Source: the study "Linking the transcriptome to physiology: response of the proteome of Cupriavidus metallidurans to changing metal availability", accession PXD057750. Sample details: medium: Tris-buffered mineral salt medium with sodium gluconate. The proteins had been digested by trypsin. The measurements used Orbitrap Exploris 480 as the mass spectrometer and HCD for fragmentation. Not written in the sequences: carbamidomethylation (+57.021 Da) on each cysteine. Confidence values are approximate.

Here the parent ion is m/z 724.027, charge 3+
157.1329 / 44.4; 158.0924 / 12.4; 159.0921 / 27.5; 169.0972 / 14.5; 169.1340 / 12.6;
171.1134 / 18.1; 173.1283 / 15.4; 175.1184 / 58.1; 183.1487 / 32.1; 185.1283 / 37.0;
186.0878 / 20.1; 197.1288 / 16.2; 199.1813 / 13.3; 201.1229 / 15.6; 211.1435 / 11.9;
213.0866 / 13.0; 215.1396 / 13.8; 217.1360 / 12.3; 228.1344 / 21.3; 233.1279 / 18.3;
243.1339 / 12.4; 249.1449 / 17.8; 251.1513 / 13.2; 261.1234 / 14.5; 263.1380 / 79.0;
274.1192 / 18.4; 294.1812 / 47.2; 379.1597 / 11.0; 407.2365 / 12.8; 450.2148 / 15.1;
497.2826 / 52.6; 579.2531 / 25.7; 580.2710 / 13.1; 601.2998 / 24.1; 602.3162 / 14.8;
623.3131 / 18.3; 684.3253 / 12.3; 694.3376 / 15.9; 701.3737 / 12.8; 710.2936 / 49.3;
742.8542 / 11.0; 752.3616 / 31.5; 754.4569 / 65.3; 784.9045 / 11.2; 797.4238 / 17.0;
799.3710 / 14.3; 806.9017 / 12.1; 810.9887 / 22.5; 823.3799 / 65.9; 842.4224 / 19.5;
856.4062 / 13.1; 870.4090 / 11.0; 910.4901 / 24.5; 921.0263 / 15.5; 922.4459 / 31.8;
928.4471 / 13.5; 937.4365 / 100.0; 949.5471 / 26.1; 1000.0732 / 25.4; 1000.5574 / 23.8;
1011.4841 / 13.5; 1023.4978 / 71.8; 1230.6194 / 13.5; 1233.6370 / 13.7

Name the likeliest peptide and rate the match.
HLGVTDEANPLTVLMESGMR
Confidence: secure

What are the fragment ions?
b9 = 937.4365 | y9 = 1023.4978 | b8 = 823.3799 | y1 = 175.1184 | y6 = 710.2936 | y8 = 922.4459 | b7 = 752.3616 | y5 = 579.2531 | b6 = 623.3131 | y4 = 450.2148 | y11 = 1233.6370 | b12-H2O = 1230.6194 | b2 = 251.1513 | b4 = 407.2365 | y1-NH3 = 158.0924

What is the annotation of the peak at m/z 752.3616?
m/z: 752.3616 | Ion: b7 | Description: the first 7 residues (HLGVTDE), charge 1+